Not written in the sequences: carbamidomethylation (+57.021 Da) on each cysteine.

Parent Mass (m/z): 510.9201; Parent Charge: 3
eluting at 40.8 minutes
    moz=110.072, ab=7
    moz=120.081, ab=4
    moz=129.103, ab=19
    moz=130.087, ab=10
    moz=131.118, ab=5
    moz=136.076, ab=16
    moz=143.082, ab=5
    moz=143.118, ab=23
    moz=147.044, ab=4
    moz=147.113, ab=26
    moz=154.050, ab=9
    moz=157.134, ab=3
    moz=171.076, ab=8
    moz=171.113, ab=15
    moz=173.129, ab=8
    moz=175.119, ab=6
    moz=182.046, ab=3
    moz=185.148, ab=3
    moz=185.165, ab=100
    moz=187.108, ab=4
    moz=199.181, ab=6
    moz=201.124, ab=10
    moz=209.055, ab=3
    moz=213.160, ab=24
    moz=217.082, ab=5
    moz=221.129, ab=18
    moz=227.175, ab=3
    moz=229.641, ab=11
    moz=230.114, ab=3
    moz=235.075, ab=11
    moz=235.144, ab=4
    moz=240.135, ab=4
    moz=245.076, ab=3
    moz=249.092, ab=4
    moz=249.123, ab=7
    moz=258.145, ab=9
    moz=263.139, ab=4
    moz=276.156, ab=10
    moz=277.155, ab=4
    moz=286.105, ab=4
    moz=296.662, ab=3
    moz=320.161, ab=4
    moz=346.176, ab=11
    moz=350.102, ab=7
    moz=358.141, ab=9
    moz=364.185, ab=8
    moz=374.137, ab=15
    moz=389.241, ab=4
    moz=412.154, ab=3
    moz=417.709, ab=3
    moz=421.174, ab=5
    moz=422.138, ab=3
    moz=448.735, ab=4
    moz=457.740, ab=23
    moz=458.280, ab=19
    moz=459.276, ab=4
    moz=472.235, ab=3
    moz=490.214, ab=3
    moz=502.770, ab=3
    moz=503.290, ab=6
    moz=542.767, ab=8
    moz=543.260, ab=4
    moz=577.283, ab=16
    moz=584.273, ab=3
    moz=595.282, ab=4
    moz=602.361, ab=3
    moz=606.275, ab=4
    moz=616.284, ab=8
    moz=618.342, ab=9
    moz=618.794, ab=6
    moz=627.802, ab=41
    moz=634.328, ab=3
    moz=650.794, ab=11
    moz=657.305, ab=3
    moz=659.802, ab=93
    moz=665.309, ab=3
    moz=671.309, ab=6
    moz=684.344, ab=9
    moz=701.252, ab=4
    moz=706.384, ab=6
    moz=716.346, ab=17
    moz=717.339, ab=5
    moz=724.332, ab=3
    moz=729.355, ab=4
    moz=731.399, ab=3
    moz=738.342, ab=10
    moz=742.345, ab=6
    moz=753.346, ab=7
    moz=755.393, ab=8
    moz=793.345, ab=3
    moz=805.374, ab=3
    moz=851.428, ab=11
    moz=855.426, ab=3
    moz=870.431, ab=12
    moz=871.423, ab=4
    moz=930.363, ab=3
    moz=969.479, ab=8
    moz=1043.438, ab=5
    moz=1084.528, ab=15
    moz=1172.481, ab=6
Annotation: 147.113 = y1, 276.156 = y2, 389.241 = y3, 618.342 = y5, 870.431 = y7, 1084.528 = y9, 542.767 = y9^2+, 616.284 = y10^2+, 659.802 = y11^2+, 716.346 = y12^2+, 213.160 = b2, 129.103 = y1-H2O, 130.087 = y1-NH3, 258.145 = y2-H2O, 627.802 = y11-CH4SO^2+, 650.794 = y11-H2O^2+, 684.344 = y12-CH4SO^2+, 185.165 = a2, 350.102 = int. SM[Oxidation]D, 110.072 = immonium H
Interpretation: VISM[Oxidation]DVDHTQLEK
P(correct): 99%
Could also be: nothing close
Chemical formula: C64H107N17O24S | Monoisotopic mass: 1529.7396 Da | Mass error: -0.7 ppm | Cleavages seen: 9 of 12 | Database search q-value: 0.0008

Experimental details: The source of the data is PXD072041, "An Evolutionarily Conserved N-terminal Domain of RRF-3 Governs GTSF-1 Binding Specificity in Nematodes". Species in the dataset: Caenorhabditis briggsae and Pristionchus pacificus. Sample conditions: material: whole animals (gravid adults); genotype: wild type; treatment: IgG control (rabbit IgG); time: adult; extract: immunoprecipitation. The sample was digested using trypsin. Instrument: Q Exactive Plus, HCD.